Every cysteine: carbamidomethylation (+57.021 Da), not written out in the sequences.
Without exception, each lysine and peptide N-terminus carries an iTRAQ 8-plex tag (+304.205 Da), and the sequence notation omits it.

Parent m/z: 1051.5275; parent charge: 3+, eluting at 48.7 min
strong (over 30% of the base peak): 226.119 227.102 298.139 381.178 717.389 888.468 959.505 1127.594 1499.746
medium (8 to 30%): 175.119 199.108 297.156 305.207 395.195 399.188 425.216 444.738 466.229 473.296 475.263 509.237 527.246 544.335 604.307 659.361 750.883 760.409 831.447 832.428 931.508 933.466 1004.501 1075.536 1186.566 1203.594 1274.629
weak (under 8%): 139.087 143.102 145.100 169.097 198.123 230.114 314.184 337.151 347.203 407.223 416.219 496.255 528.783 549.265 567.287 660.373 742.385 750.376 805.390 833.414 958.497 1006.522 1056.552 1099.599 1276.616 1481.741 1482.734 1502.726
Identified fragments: y1 (175.119) | y3 (347.203) | y4 (475.263) | y5 (604.307) | y6 (717.389) | y7 (832.428) | y8 (933.466) | y9 (1004.501) | y10 (1075.536) | y11 (1203.594) | y12 (1274.629) | y14 (1499.746) | y14++ (750.376) | b2 (473.296) | b3 (544.335) | b4 (659.361) | b5 (760.409) | b6 (831.447) | b7 (888.468) | b8 (959.505) | b9 (1056.552) | b10 (1127.594) | y11-NH3 (1186.566) | y14-H2O (1481.741) | y14-NH3 (1482.734) | y15-H2O++ (805.390) | a8 (931.508) | a10 (1099.599) | AP internal (169.097) | QP-CO internal (198.123) | PE-CO internal (199.108) | QP internal (226.119) | PE internal (227.102) | TQ internal (230.114) | PQA internal (297.156) | APE internal (298.139) | PAPE internal (395.195) | PEAT internal (399.188) | QPQA internal (425.216) | PAPEA internal (466.229) | PEATQ internal (527.246) | PQAQAA internal (567.287) | y14++ M+1 (750.883)
Ranked matches:
1. PAADTAGAPAPEATQPQAQAATDLEQTAR (secure)
Calculated mass: 3151.5689 Da; Error: -2.6 ppm; Explained intensity: 84%; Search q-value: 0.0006; Neutral mass: 3151.561 Da; Order taken from the database: P1-A2, P11-Q15, P16-Q17, T27-A28

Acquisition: Origin (species): Sus scrofa domesticus. Experimental condition: run type: fraction series; strain: Duroc x Landrace x Large White crossbred; material: longissimus dorsi skeletal muscle; multiplexed diets: control (1.31% lysine), lysine deficiency (0.83% lysine), lysine rescue, pooled reference; fraction: 8. Proteolytic enzyme: trypsin. Fragmentation by HCD; spectra measured on Orbitrap Fusion.